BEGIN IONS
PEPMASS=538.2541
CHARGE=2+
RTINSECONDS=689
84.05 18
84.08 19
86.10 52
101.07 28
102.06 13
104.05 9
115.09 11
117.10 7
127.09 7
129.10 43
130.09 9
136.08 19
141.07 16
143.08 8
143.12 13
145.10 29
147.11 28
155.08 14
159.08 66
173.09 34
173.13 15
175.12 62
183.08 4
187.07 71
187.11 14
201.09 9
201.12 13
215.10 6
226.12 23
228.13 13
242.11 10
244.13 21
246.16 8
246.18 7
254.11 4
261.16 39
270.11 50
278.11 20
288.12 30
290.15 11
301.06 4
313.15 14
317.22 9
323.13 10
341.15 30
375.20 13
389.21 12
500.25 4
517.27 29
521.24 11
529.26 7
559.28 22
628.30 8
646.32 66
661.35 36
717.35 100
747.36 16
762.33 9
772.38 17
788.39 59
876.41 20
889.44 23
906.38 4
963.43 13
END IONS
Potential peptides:
1. DATAAEQVDR (99%)
Theoretical neutral mass: 1074.4942 Da; Share of listed intensity explained: 61%; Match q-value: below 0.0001; Protein's organism: Myxococcus xanthus; Precursor neutral mass: 1074.494 Da
Peak assignments: immonium E-H2O 84.05 | immonium Q 101.07 | immonium E 102.06 | int AA-CO 115.09 | int AA 143.08 | int AT-CO 145.10 | int AT-H2O 155.08 | a2 159.08 | int AT 173.09 | y1 175.12 | int AE-H2O 183.08 | b2 187.07 | int VD-CO 187.11 | int AE 201.09 | int VD 215.10 | int ATA-H2O 226.12 | int QV 228.13 | int ATA 244.13 | b3-H2O 270.11 | b3 288.12 | y2 290.15 | b4-H2O 341.15 | y3 389.21 | y4-NH3 500.25 | y4 517.27 | y5-H2O 628.30 | y5 646.32 | y6 717.35 | y7 788.39 | y8 889.44
Likely also present: LSETSPEASR/2 at m/z 538.76, with b2 201.12 | y5 559.28 | y7 747.36 | y8 876.41 | y9 963.43

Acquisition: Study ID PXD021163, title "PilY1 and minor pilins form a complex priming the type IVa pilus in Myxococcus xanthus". Source species: Myxococcus xanthus DK 1622. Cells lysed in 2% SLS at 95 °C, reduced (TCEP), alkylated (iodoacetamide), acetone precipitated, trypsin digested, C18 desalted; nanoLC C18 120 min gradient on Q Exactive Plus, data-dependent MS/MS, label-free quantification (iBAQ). Sample conditions: strain: DK1622 derivative. For digestion, trypsin was used.